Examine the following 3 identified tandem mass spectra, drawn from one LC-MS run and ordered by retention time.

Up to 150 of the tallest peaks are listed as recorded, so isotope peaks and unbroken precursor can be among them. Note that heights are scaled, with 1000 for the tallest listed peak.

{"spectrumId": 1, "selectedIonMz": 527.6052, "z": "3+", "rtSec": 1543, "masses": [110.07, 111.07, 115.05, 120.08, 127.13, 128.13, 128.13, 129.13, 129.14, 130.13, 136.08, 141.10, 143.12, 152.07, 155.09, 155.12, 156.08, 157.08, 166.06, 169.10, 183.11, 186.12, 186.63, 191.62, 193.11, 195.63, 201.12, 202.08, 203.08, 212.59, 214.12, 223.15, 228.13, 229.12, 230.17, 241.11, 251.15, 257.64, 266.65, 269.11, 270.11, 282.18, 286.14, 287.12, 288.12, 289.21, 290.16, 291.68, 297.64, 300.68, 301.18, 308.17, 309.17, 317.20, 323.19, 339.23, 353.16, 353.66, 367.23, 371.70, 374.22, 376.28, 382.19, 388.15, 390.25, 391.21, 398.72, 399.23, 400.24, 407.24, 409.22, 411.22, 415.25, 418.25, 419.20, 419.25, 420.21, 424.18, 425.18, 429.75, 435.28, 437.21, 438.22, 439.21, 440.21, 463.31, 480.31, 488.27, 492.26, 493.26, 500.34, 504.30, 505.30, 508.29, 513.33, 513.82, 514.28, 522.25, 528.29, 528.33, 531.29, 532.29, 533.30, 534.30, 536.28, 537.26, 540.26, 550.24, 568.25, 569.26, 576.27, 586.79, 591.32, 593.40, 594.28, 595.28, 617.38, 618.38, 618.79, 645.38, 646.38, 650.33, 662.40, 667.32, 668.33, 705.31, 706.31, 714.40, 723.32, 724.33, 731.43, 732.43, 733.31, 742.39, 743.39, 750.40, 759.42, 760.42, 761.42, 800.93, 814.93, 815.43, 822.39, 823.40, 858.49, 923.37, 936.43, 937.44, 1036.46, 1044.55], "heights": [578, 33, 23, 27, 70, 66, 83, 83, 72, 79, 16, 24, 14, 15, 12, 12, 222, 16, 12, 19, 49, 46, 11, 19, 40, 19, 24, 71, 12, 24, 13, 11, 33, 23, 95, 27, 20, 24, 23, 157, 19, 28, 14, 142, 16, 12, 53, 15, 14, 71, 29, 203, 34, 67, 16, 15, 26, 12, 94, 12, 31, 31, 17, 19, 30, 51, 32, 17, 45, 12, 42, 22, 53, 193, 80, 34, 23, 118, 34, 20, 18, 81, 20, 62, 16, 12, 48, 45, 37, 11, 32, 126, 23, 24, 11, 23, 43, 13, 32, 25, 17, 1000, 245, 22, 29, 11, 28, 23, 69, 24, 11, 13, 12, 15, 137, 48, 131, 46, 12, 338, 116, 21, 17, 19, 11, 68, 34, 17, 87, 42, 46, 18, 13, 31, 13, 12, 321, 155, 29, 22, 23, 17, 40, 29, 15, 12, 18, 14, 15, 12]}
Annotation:
mz,ion
156.08,y1 +H
287.12,y2 +M
424.18,y3 +H
212.59,y3++
537.26,y4 +L
594.28,y5 +G
297.64,y5++
723.32,y6 +E
822.39,y7 +V
936.43,y8 +N
317.20,b1 +[TMT6plex]-S
418.25,b2 +T
532.29,b3 +N
645.38,b4 +L
759.42,b5 +N
858.49,b6 +V
1044.55,b8 +EG
269.11,y2-H2O
705.31,y6-H2O
353.16,y6-H2O++
400.24,b2-H2O
514.28,b3-H2O
742.39,b5-NH3
289.21,a1
390.25,a2
504.30,a3
617.38,a4
731.43,a5
186.12,NV-CO internal
201.12,VE-CO internal
214.12,NV internal
223.15,LH-CO internal
228.13,NL internal
229.12,VE internal
251.15,LH internal
286.14,VEG internal
308.17,GLH internal
382.19,LHM internal
399.23,VEGL internal
437.21,EGLH internal
439.21,GLHM internal
110.07,Imm-H
230.17,whole tag
127.13,reporter ion
128.13,reporter ion
128.13,reporter ion
129.13,reporter ion
129.14,reporter ion
130.13,reporter ion
111.07,Imm-H iso1
157.08,y1 iso1
270.11,y2-H2O iso1
288.12,y2 iso1
309.17,GLH internal iso1
353.66,y6-H2O++ iso1
419.25,b2 iso1
425.18,y3 iso1
438.22,EGLH internal iso1
440.21,GLHM internal iso1
505.30,a3 iso1
533.30,b3 iso1
534.30,b3 iso2
595.28,y5 iso1
618.38,a4 iso1
646.38,b4 iso1
706.31,y6-H2O iso1
724.33,y6 iso1
732.43,a5 iso1
743.39,b5-NH3 iso1
760.42,b5 iso1
761.42,b5 iso2
823.40,y7 iso1
937.44,y8 iso1
Interpretation: [TMT6plex]-STNLNVEGLHMH [99%]

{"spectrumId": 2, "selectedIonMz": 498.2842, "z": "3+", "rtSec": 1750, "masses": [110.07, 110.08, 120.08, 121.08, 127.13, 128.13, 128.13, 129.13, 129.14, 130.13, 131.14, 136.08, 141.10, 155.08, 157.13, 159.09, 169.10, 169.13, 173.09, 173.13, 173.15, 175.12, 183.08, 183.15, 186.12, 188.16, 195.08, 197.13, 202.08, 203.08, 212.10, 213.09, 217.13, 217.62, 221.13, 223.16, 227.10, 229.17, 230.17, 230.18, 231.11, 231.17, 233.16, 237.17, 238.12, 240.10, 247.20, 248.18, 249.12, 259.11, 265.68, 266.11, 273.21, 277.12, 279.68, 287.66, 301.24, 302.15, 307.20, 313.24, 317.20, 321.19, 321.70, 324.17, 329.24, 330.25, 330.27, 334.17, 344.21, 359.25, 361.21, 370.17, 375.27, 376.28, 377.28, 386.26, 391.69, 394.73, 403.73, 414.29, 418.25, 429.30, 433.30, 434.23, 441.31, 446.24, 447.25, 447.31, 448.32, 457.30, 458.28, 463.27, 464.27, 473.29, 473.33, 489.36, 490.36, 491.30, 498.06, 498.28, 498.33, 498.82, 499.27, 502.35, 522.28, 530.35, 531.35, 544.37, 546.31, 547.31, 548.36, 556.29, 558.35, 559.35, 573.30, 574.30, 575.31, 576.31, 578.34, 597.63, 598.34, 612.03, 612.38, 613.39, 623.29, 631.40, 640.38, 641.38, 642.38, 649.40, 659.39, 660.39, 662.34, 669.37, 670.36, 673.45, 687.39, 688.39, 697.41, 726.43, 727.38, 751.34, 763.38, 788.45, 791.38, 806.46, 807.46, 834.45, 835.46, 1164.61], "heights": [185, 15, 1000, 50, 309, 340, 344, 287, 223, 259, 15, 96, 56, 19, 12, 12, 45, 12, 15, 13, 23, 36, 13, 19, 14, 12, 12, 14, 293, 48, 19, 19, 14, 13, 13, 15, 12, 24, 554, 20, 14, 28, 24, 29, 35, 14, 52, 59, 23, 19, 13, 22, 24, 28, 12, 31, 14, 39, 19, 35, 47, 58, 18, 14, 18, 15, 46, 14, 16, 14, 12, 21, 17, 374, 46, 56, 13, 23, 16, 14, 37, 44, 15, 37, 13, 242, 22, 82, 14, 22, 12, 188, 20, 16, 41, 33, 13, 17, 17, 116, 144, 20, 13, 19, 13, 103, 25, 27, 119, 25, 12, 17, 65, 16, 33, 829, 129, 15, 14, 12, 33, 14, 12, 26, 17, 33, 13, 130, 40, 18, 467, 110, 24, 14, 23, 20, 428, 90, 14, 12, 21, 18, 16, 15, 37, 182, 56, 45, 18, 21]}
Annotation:
mz,ion
376.28,y1 +K[TMT6plex]
447.31,y2 +A
530.35,y3 +T[Dehydrated]
265.68,y3++
659.39,y4 +E
806.46,y5 +F
403.73,y5++
317.20,b1 +[TMT6plex]-S
446.24,b2 +E
574.30,b3 +Q
687.39,b4 +L
834.45,b5 +F
359.25,y1-NH3
429.30,y2-H2O
641.38,y4-H2O
321.19,y4-H2O++
788.45,y5-H2O
394.73,y5-H2O++
556.29,b3-H2O
669.37,b4-H2O
670.36,b4-NH3
418.25,a2
546.31,a3
155.08,T[Dehydrated]A internal
195.08,ET[Dehydrated]-H2O internal
213.09,ET[Dehydrated] internal
249.12,FE-CO internal
259.11,FE-H2O internal
277.12,FE internal
120.08,Imm-F
230.17,whole tag
127.13,reporter ion
128.13,reporter ion
128.13,reporter ion
129.13,reporter ion
129.14,reporter ion
130.13,reporter ion
131.14,reporter ion
121.08,Imm-F iso1
231.17,whole tag iso1
321.70,y4-H2O++ iso1
377.28,y1 iso1
447.25,b2 iso1
448.32,y2 iso1
531.35,y3 iso1
547.31,a3 iso1
575.31,b3 iso1
576.31,b3 iso2
642.38,y4-H2O iso1
660.39,y4 iso1
688.39,b4 iso1
807.46,y5 iso1
835.46,b5 iso1
Interpretation: [TMT6plex]-SEQLFET[Dehydrated]AK[TMT6plex] [85%]

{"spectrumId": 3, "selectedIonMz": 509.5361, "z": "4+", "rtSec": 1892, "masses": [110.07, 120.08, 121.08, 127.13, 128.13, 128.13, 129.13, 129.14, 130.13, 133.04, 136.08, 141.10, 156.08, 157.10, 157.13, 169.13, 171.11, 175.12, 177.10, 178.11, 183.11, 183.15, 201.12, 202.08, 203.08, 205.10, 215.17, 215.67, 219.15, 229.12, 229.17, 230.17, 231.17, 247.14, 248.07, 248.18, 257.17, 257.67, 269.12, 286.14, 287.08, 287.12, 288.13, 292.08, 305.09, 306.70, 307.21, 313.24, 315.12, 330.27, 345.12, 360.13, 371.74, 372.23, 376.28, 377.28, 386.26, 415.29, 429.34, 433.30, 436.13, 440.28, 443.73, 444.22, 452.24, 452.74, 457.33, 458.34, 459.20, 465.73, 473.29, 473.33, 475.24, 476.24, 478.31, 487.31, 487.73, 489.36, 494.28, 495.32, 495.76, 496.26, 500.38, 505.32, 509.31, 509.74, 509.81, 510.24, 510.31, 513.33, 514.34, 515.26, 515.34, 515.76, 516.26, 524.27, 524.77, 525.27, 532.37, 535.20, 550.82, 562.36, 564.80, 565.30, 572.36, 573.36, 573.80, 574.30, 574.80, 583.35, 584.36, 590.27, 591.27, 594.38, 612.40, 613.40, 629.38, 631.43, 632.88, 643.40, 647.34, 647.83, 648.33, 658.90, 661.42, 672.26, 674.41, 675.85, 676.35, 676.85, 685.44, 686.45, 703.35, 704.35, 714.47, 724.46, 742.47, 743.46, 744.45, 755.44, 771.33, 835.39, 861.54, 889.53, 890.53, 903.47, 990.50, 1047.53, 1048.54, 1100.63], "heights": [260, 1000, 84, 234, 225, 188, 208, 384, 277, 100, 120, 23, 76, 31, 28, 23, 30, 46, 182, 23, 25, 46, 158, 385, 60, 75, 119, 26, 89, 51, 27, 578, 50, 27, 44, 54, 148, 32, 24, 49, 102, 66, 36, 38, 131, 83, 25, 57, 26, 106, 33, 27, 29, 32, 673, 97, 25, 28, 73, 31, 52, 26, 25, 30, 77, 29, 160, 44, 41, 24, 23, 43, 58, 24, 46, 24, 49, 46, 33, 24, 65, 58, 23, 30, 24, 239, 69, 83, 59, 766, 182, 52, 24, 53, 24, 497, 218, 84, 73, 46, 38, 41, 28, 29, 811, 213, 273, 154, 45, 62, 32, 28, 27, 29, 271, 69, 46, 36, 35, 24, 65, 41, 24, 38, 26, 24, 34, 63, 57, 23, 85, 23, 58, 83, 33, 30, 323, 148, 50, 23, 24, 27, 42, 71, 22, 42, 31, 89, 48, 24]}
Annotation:
mz,ion
376.28,y1 +K[TMT6plex]
513.33,y2 +H
257.17,y2++
612.40,y3 +V
306.70,y3++
372.23,y4++ +M
903.47,y5 +C[Carbamidomethyl]
452.24,y5++
990.50,y6 +S
495.76,y6++
1047.53,y7 +G
524.27,y7++
573.80,y8++ +V
647.34,y9++ +F
675.85,y10++ +G
457.33,b2 +K[TMT6plex]V
229.17,b2++
572.36,b3 +D
685.44,b4 +L
742.47,b5 +G
371.74,b5++
889.53,b6 +F
495.32,y2-H2O
443.73,y5-NH3++
515.26,y7-H2O++
564.80,y8-H2O++
724.46,b5-H2O
330.27,a1
429.34,a2
714.47,a5
861.54,a6
157.10,VG internal
171.11,LG internal
177.10,GF-CO internal
201.12,DL-CO internal
205.10,GF internal
219.15,FV-CO internal
229.12,DL internal
247.14,FV internal
248.07,SC[Carbamidomethyl] internal
286.14,DLG internal
287.08,GSC[Carbamidomethyl]-H2O internal
292.08,C[Carbamidomethyl]M internal
305.09,GSC[Carbamidomethyl] internal
436.13,GSC[Carbamidomethyl]M internal
110.07,Imm-H
120.08,Imm-F
133.04,Imm-C(cam)
230.17,whole tag
127.13,reporter ion
128.13,reporter ion
128.13,reporter ion
129.13,reporter ion
129.14,reporter ion
130.13,reporter ion
121.08,Imm-F iso1
178.11,GF-CO internal iso1
231.17,whole tag iso1
257.67,y2++ iso1
307.21,y3++ iso1
377.28,y1 iso1
452.74,y5++ iso1
458.34,b2 iso1
496.26,y6++ iso1
514.34,y2 iso1
515.34,y2 iso2
515.76,y7-H2O++ iso1
516.26,y7-H2O++ iso2
524.77,y7++ iso1
525.27,y7++ iso2
565.30,y8-H2O++ iso1
573.36,b3 iso1
574.30,y8++ iso1
574.80,y8++ iso2
613.40,y3 iso1
647.83,y9++ iso1
648.33,y9++ iso2
676.35,y10++ iso1
676.85,y10++ iso2
686.45,b4 iso1
890.53,b6 iso1
1048.54,y7 iso1
Interpretation: K[TMT6plex]VDLGFVGSC[Carbamidomethyl]MVHK[TMT6plex] [99%]

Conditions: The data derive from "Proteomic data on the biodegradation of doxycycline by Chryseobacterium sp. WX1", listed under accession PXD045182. The sample is from Chryseobacterium sp. P567. A doxycycline-degrading bacterium, Chryseobacterium sp. WX1, was studied to understand the molecular basis of doxycycline degradation. Cells were grown in triplicate in degradation medium with or without doxycycline (50 mg/L) for 24 h, and proteomes were compared by TMT-labelled quantitative proteomics, with the pooled TMT sample fractionated into 14 runs. Digestion enzyme: trypsin. MS/MS on Orbitrap Exploris 480, fragmentation by HCD.